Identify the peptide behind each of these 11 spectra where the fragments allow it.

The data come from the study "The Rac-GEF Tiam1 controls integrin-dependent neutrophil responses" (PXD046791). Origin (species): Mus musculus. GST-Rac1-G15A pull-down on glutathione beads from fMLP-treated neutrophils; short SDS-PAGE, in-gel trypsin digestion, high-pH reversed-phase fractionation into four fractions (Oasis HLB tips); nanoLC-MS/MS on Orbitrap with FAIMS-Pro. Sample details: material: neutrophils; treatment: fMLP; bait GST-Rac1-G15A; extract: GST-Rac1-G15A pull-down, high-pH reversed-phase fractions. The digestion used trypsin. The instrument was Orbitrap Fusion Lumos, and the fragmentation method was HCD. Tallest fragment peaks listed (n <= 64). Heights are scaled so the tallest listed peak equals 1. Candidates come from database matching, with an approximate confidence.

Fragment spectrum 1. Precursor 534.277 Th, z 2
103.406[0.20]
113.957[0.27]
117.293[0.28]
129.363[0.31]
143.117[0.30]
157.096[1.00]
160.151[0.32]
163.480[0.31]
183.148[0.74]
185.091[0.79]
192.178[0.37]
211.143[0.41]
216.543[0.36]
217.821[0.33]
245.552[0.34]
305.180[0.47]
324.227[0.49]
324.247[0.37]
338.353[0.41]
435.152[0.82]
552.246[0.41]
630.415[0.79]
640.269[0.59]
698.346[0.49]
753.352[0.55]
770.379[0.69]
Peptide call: no confident match

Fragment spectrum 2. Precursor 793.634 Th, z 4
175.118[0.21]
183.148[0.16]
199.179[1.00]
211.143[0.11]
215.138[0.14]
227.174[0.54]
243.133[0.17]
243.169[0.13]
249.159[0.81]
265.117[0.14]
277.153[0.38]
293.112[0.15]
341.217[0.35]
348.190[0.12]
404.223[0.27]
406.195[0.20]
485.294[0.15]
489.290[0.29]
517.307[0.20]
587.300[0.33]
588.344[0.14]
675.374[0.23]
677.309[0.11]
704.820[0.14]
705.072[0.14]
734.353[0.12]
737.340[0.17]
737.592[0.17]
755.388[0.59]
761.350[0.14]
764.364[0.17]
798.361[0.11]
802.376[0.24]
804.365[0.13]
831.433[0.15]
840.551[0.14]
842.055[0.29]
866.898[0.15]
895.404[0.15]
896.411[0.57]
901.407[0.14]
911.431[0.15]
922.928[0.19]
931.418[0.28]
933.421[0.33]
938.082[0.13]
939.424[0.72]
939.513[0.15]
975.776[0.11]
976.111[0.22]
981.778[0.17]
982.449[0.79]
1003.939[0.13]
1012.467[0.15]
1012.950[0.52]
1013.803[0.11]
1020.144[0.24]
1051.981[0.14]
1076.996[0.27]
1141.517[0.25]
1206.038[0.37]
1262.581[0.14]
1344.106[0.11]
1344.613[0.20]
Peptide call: unknown

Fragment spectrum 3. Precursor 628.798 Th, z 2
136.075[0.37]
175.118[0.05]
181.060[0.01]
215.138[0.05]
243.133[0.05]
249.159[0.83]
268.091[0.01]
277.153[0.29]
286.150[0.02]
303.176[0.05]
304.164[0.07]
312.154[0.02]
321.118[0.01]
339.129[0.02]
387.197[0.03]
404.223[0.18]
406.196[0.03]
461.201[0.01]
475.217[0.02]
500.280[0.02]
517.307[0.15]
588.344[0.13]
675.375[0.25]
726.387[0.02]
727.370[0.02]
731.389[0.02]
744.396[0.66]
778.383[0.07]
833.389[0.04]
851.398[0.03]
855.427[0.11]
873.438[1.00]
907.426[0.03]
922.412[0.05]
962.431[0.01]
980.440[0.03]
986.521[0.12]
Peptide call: not identified

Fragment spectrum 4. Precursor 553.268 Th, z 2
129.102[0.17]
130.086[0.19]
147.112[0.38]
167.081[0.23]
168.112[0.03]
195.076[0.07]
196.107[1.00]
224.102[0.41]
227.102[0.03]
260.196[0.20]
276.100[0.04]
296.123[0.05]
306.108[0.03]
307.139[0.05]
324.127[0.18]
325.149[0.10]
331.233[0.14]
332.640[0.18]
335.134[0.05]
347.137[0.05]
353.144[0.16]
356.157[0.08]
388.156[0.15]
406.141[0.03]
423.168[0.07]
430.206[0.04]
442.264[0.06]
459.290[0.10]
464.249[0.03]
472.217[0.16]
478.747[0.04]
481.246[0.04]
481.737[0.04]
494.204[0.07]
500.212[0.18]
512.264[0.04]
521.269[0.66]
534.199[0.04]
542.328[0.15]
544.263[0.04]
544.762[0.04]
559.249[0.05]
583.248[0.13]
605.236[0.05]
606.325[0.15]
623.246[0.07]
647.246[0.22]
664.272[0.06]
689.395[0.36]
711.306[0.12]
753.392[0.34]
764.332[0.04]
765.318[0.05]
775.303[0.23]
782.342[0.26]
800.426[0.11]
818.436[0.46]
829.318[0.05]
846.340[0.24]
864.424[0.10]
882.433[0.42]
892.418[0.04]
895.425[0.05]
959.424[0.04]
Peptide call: none found

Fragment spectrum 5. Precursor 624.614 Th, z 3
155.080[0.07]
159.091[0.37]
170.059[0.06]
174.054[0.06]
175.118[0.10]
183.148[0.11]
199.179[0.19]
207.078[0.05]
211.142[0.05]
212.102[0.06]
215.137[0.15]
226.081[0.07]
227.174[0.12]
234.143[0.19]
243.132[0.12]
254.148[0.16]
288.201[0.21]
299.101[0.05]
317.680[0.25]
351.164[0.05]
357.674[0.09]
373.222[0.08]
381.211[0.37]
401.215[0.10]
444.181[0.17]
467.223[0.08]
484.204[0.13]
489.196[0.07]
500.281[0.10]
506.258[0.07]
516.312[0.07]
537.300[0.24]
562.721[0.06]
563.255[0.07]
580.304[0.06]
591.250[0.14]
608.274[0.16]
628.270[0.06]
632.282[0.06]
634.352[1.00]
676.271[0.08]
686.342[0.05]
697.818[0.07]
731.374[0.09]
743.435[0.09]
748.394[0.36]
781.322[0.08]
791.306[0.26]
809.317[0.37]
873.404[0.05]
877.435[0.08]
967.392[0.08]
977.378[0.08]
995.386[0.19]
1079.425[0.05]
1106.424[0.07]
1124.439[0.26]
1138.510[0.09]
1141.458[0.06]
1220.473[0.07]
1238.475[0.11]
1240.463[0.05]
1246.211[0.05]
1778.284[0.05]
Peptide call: no confident match

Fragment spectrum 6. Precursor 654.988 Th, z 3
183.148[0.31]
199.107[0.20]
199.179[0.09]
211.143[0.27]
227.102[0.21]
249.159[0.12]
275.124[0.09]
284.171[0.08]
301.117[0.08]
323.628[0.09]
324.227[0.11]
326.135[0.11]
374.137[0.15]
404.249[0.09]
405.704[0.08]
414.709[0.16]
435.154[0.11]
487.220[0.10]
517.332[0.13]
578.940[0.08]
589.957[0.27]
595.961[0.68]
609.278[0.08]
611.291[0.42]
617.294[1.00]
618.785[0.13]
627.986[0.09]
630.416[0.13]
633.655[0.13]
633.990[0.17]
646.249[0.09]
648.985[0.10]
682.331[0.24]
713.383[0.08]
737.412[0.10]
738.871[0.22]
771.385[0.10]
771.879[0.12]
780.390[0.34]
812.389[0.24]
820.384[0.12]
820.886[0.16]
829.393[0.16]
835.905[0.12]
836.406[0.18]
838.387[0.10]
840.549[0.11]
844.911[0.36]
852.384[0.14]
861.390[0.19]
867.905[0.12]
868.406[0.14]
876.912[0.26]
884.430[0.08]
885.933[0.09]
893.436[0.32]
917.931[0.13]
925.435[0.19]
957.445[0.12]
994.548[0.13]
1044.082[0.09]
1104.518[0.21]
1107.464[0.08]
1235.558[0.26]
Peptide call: LPEM(ox)LKMFEDRLC(cam)HK (99%)
Matched intensity: 51% | Source protein: Glutathione S-transferase class-mu 26 kDa isozyme (P08515) | Residues the ladder does not order: R11-C13, H14-K15
Interpreted peaks:
183.148[0.31] a_2
199.107[0.20] unassigned
199.179[0.09] unassigned
211.143[0.27] b_2
227.102[0.21] unassigned
249.159[0.12] unassigned
275.124[0.09] unassigned
284.171[0.08] y_2
301.117[0.08] unassigned
323.628[0.09] unassigned
324.227[0.11] unassigned
326.135[0.11] unassigned
374.137[0.15] internal-PEM(ox)
404.249[0.09] unassigned
405.704[0.08] y_6-H2O^2+
414.709[0.16] y_6^2+
435.154[0.11] unassigned
487.220[0.10] b_4
517.332[0.13] unassigned
578.940[0.08] unassigned
589.957[0.27] unassigned
595.961[0.68] unassigned
609.278[0.08] y_9-H2O^2+
611.291[0.42] unassigned
617.294[1.00] y_14^3+
618.785[0.13] unassigned
627.986[0.09] unassigned
630.416[0.13] unassigned
633.655[0.13] parent-CH4SO^3+
633.990[0.17] parent-CH4SO^3+ isotope
646.249[0.09] unassigned
648.985[0.10] parent-H2O^3+
682.331[0.24] y_10^2+
713.383[0.08] y_5
737.412[0.10] unassigned
738.871[0.22] y_11^2+
771.385[0.10] unassigned
771.879[0.12] unassigned
780.390[0.34] y_12-CH4SO^2+
812.389[0.24] y_12^2+
820.384[0.12] unassigned
820.886[0.16] unassigned
829.393[0.16] unassigned
835.905[0.12] unassigned
836.406[0.18] unassigned
838.387[0.10] unassigned
840.549[0.11] unassigned
844.911[0.36] y_13-CH4SO^2+
852.384[0.14] unassigned
861.390[0.19] unassigned
867.905[0.12] y_13-H2O^2+
868.406[0.14] y_13-H2O^2+ isotope
876.912[0.26] y_13^2+
884.430[0.08] unassigned
885.933[0.09] unassigned
893.436[0.32] y_14-CH4SO^2+
917.931[0.13] unassigned
925.435[0.19] y_14^2+
957.445[0.12] y_7
994.548[0.13] unassigned
1044.082[0.09] unassigned
1104.518[0.21] y_8
1107.464[0.08] unassigned
1235.558[0.26] y_9

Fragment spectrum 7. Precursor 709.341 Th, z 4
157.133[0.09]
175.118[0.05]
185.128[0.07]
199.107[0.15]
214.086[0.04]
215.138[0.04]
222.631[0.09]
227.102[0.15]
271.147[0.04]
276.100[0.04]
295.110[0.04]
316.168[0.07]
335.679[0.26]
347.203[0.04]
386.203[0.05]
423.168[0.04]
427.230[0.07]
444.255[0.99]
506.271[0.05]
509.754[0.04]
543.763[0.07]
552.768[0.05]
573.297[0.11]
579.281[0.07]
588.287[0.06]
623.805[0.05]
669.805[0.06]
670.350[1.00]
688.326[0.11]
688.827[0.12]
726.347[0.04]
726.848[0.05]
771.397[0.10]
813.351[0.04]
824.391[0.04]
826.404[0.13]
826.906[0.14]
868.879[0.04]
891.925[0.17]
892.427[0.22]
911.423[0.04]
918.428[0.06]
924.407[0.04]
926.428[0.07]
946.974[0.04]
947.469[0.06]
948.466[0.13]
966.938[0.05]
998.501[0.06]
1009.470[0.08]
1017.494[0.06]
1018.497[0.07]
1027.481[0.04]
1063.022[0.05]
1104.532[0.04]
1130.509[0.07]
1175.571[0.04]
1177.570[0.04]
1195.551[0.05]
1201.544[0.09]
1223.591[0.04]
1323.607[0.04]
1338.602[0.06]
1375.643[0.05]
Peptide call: ALMFM(ox)QWGQFLDHDITLTPEPATR (85%); ALM(ox)FMQWGQFLDHDITLTPEPATR (5%)
Matched intensity: 58% | Source protein: Myeloperoxidase (Mpo, P11247) | Residues the ladder does not order: A1-L2, F4-W7, G8-D14, I15-L17, A22-T23
Interpreted peaks (first sequence):
157.133[0.09] a_2
175.118[0.05] y_1
185.128[0.07] b_2
199.107[0.15] internal-TP
214.086[0.04] unassigned
215.138[0.04] internal-IT
222.631[0.09] y_4^2+
227.102[0.15] internal-PE
271.147[0.04] unassigned
276.100[0.04] internal-M(ox)Q
295.110[0.04] internal-FM(ox)
316.168[0.07] b_3
335.679[0.26] y_6^2+
347.203[0.04] y_3
386.203[0.05] y_7^2+
423.168[0.04] internal-FM(ox)Q
427.230[0.07] y_4-NH3
444.255[0.99] y_4
506.271[0.05] unassigned
509.754[0.04] unassigned
543.763[0.07] unassigned
552.768[0.05] unassigned
573.297[0.11] y_5
579.281[0.07] unassigned
588.287[0.06] unassigned
623.805[0.05] unassigned
669.805[0.06] unassigned
670.350[1.00] y_6
688.326[0.11] unassigned
688.827[0.12] unassigned
726.347[0.04] unassigned
726.848[0.05] unassigned
771.397[0.10] y_7
813.351[0.04] unassigned
824.391[0.04] unassigned
826.404[0.13] unassigned
826.906[0.14] unassigned
868.879[0.04] b_14^2+
891.925[0.17] unassigned
892.427[0.22] unassigned
911.423[0.04] unassigned
918.428[0.06] unassigned
924.407[0.04] b_7
926.428[0.07] unassigned
946.974[0.04] y_17-H2O^2+
947.469[0.06] y_17-NH3^2+
948.466[0.13] unassigned
966.938[0.05] b_16-H2O^2+
998.501[0.06] unassigned
1009.470[0.08] unassigned
1017.494[0.06] unassigned
1018.497[0.07] unassigned
1027.481[0.04] unassigned
1063.022[0.05] unassigned
1104.532[0.04] y_19-NH3^2+
1130.509[0.07] unassigned
1175.571[0.04] unassigned
1177.570[0.04] y_20-H2O^2+
1195.551[0.05] unassigned
1201.544[0.09] unassigned
1223.591[0.04] unassigned
1323.607[0.04] unassigned
1338.602[0.06] unassigned
1375.643[0.05] unassigned

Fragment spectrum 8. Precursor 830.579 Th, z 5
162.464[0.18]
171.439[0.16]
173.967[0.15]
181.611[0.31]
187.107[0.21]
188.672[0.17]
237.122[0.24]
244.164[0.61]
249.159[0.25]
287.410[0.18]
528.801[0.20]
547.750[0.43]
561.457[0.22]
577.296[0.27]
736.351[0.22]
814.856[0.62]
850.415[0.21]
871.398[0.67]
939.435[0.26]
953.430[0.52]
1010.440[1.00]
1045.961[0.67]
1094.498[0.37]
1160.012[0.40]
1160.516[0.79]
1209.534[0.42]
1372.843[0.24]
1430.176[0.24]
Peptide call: TYLNGDHVTHPDFMLYDALDVVLYM(ox)DPM(ox)C(cam)LDAFPK (90%)
Matched intensity: 66% | Source protein: Glutathione S-transferase class-mu 26 kDa isozyme (P08515) | Residues the ladder does not order: T1-M14, Y16-D17, L19-D20, V21-M25, P27-M28, C29-L30, D31-F33, P34-K35
Interpreted peaks:
162.464[0.18] unassigned
171.439[0.16] unassigned
173.967[0.15] unassigned
181.611[0.31] unassigned
187.107[0.21] unassigned
188.672[0.17] unassigned
237.122[0.24] a_2
244.164[0.61] y_2
249.159[0.25] unassigned
287.410[0.18] unassigned
528.801[0.20] unassigned
547.750[0.43] y_9^2+
561.457[0.22] unassigned
577.296[0.27] y_5
736.351[0.22] unassigned
814.856[0.62] b_14^2+
850.415[0.21] y_7
871.398[0.67] b_15^2+
939.435[0.26] unassigned
953.430[0.52] unassigned
1010.440[1.00] b_17^2+
1045.961[0.67] b_18^2+
1094.498[0.37] y_9
1160.012[0.40] b_20^2+
1160.516[0.79] b_20^2+ isotope
1209.534[0.42] y_10
1372.843[0.24] unassigned
1430.176[0.24] unassigned

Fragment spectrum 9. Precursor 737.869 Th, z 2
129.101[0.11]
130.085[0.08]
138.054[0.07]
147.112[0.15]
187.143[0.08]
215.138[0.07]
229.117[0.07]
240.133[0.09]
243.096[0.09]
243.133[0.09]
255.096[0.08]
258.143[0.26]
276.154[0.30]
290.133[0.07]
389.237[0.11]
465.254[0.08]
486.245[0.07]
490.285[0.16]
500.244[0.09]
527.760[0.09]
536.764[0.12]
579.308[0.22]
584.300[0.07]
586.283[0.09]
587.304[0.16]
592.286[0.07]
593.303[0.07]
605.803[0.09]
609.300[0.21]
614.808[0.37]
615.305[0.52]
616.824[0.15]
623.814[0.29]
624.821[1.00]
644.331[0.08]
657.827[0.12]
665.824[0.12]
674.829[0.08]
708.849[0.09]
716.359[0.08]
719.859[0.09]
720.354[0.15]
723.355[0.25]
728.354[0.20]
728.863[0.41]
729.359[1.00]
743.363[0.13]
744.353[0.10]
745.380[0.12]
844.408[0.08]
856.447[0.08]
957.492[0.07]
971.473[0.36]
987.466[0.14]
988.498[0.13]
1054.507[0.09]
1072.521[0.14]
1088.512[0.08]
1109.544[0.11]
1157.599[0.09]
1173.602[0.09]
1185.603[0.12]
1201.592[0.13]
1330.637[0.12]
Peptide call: KEVQQETQEVEK (90%)
Matched intensity: 30% | Source protein: Gasdermin-A2 (Gsdma2, Q32M21) | Residues the ladder does not order: K1-E2, V3-Q8, E9-V10
Interpreted peaks:
129.101[0.11] y_1-H2O
130.085[0.08] y_1-NH3
138.054[0.07] unassigned
147.112[0.15] y_1
187.143[0.08] unassigned
215.138[0.07] unassigned
229.117[0.07] unassigned
240.133[0.09] b_2-H2O
243.096[0.09] unassigned
243.133[0.09] unassigned
255.096[0.08] unassigned
258.143[0.26] b_2
276.154[0.30] y_2
290.133[0.07] unassigned
389.237[0.11] unassigned
465.254[0.08] unassigned
486.245[0.07] b_8^2+
490.285[0.16] unassigned
500.244[0.09] unassigned
527.760[0.09] unassigned
536.764[0.12] unassigned
579.308[0.22] unassigned
584.300[0.07] unassigned
586.283[0.09] unassigned
587.304[0.16] unassigned
592.286[0.07] unassigned
593.303[0.07] unassigned
605.803[0.09] unassigned
609.300[0.21] y_10^2+
614.808[0.37] unassigned
615.305[0.52] unassigned
616.824[0.15] unassigned
623.814[0.29] unassigned
624.821[1.00] unassigned
644.331[0.08] unassigned
657.827[0.12] unassigned
665.824[0.12] unassigned
674.829[0.08] unassigned
708.849[0.09] unassigned
716.359[0.08] unassigned
719.859[0.09] unassigned
720.354[0.15] unassigned
723.355[0.25] unassigned
728.354[0.20] unassigned
728.863[0.41] parent-H2O^2+
729.359[1.00] parent-NH3^2+
743.363[0.13] unassigned
744.353[0.10] unassigned
745.380[0.12] unassigned
844.408[0.08] y_7-H2O
856.447[0.08] unassigned
957.492[0.07] unassigned
971.473[0.36] b_8
987.466[0.14] unassigned
988.498[0.13] unassigned
1054.507[0.09] unassigned
1072.521[0.14] unassigned
1088.512[0.08] unassigned
1109.544[0.11] unassigned
1157.599[0.09] unassigned
1173.602[0.09] unassigned
1185.603[0.12] unassigned
1201.592[0.13] unassigned
1330.637[0.12] unassigned

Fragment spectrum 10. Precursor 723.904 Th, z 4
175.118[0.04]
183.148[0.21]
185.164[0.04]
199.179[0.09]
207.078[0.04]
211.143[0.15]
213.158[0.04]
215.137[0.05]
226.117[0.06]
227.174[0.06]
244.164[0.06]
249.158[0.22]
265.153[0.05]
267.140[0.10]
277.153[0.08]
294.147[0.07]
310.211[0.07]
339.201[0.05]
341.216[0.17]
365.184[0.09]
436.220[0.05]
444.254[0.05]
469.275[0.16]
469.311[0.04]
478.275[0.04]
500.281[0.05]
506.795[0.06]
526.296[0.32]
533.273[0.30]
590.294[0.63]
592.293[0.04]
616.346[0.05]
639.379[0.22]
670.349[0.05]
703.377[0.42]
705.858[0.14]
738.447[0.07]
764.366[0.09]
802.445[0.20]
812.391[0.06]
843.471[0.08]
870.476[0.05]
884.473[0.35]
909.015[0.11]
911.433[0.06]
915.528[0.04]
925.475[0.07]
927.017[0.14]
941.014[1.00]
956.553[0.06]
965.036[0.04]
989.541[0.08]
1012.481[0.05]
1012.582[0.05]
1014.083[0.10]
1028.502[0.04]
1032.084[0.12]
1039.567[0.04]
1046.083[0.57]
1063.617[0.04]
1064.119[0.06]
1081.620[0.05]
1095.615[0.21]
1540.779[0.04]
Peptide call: KIVGAM(ox)VQIITYRDYLPLVLGPAAM(ox)K (99%)
Matched intensity: 79% | Source protein: Myeloperoxidase (Mpo, P11247) | Residues the ladder does not order: K1-A5, V7-Q8, I10-Y15, M25-K26
Interpreted peaks:
175.118[0.04] unassigned
183.148[0.21] internal-LP-CO
185.164[0.04] internal-IV-CO
199.179[0.09] internal-II-CO
207.078[0.04] unassigned
211.143[0.15] internal-LP
213.158[0.04] internal-IV
215.137[0.05] internal-IT
226.117[0.06] internal-GPA
227.174[0.06] internal-II
244.164[0.06] unassigned
249.158[0.22] internal-YL-CO
265.153[0.05] unassigned
267.140[0.10] y_5^2+
277.153[0.08] internal-YL
294.147[0.07] y_2
310.211[0.07] internal-PLV
339.201[0.05] internal-LGPA
341.216[0.17] internal-VQI
365.184[0.09] y_3
436.220[0.05] y_4
444.254[0.05] unassigned
469.275[0.16] y_5-CH4SO
469.311[0.04] b_5
478.275[0.04] unassigned
500.281[0.05] unassigned
506.795[0.06] y_10^2+
526.296[0.32] y_6-CH4SO
533.273[0.30] y_5
590.294[0.63] y_6
592.293[0.04] unassigned
616.346[0.05] b_6
639.379[0.22] y_7-CH4SO
670.349[0.05] unassigned
703.377[0.42] y_7
705.858[0.14] unassigned
738.447[0.07] y_8-CH4SO
764.366[0.09] unassigned
802.445[0.20] y_8
812.391[0.06] unassigned
843.471[0.08] b_8
870.476[0.05] unassigned
884.473[0.35] b_15^2+
909.015[0.11] unassigned
911.433[0.06] unassigned
915.528[0.04] y_9
925.475[0.07] unassigned
927.017[0.14] unassigned
941.014[1.00] b_16^2+
956.553[0.06] b_9
965.036[0.04] unassigned
989.541[0.08] b_17^2+
1012.481[0.05] unassigned
1012.582[0.05] y_10
1014.083[0.10] unassigned
1028.502[0.04] unassigned
1032.084[0.12] unassigned
1039.567[0.04] unassigned
1046.083[0.57] b_18^2+
1063.617[0.04] unassigned
1064.119[0.06] unassigned
1081.620[0.05] unassigned
1095.615[0.21] b_19^2+
1540.779[0.04] unassigned

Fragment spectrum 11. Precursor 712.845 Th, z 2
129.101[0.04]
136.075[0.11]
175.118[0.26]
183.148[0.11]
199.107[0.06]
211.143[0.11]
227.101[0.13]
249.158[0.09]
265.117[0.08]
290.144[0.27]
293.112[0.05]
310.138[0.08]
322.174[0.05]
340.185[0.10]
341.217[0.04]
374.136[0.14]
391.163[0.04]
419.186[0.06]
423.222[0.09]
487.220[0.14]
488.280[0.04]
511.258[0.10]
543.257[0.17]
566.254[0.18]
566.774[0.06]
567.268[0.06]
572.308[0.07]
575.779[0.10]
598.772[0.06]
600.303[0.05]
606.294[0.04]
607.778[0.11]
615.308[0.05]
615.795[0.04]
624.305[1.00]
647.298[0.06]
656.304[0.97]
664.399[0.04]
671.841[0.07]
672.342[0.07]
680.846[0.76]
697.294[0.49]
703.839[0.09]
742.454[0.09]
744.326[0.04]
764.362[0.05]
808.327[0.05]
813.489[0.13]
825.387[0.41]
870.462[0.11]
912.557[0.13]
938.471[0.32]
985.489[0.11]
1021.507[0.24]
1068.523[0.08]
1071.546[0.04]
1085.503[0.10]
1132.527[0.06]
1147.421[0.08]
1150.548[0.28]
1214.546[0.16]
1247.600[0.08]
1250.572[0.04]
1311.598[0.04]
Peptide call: LPEM(ox)LKMFEDR (99%)
Matched intensity: 80% | Source protein: Glutathione S-transferase class-mu 26 kDa isozyme (P08515) | Residues the ladder does not order: none
Interpreted peaks:
129.101[0.04] unassigned
136.075[0.11] unassigned
175.118[0.26] y_1
183.148[0.11] a_2
199.107[0.06] internal-PE-CO
211.143[0.11] b_2
227.101[0.13] internal-PE
249.158[0.09] unassigned
265.117[0.08] unassigned
290.144[0.27] y_2
293.112[0.05] unassigned
310.138[0.08] unassigned
322.174[0.05] b_3-H2O
340.185[0.10] b_3
341.217[0.04] unassigned
374.136[0.14] internal-PEM(ox)
391.163[0.04] unassigned
419.186[0.06] y_3
423.222[0.09] b_4-CH4SO
487.220[0.14] b_4
488.280[0.04] unassigned
511.258[0.10] y_8-CH4SO^2+
543.257[0.17] y_8^2+
566.254[0.18] y_4
566.774[0.06] unassigned
567.268[0.06] unassigned
572.308[0.07] a_5
575.779[0.10] y_9-CH4SO^2+
598.772[0.06] y_9-H2O^2+
600.303[0.05] b_5
606.294[0.04] unassigned
607.778[0.11] y_9^2+
615.308[0.05] unassigned
615.795[0.04] unassigned
624.305[1.00] y_10-CH4SO^2+
647.298[0.06] y_10-H2O^2+
656.304[0.97] y_10^2+
664.399[0.04] b_6-CH4SO
671.841[0.07] unassigned
672.342[0.07] unassigned
680.846[0.76] parent-CH4SO^2+
697.294[0.49] y_5
703.839[0.09] parent-H2O^2+
742.454[0.09] unassigned
744.326[0.04] unassigned
764.362[0.05] unassigned
808.327[0.05] unassigned
813.489[0.13] unassigned
825.387[0.41] y_6
870.462[0.11] unassigned
912.557[0.13] unassigned
938.471[0.32] y_7
985.489[0.11] unassigned
1021.507[0.24] y_8-CH4SO
1068.523[0.08] unassigned
1071.546[0.04] b_9-CH4SO
1085.503[0.10] y_8
1132.527[0.06] unassigned
1147.421[0.08] unassigned
1150.548[0.28] y_9-CH4SO
1214.546[0.16] y_9
1247.600[0.08] y_10-CH4SO
1250.572[0.04] b_10
1311.598[0.04] y_10